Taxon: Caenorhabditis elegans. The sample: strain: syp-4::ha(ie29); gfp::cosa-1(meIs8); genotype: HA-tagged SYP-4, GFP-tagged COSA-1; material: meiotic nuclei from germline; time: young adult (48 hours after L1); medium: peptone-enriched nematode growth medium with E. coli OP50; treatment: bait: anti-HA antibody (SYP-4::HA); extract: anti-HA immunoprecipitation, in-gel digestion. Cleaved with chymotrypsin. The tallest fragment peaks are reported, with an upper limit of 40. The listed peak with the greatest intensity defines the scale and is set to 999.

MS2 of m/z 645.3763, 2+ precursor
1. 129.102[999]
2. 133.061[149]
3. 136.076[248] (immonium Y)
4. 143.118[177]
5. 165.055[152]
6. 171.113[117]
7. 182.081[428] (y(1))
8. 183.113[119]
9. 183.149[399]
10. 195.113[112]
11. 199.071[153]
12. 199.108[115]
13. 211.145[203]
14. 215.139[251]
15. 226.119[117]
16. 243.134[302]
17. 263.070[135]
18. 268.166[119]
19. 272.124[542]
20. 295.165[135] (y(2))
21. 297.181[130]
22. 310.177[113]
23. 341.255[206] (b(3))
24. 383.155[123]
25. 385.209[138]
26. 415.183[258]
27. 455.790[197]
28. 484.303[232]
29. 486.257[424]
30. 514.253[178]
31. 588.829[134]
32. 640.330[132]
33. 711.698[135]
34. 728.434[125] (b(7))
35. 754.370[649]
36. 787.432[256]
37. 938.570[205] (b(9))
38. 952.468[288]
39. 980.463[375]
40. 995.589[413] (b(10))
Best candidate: KIVKSDGPIGLY
Assignment confidence: 0.90
Not ruled out: none
Mods: none | Explained intensity: 18% | Backbone bonds with an ion: 5 of 11 | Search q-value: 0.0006 | Specificity: one end was not made by the enzyme | Order not shown by the fragments: K1-V3, K4-G7, P8-I9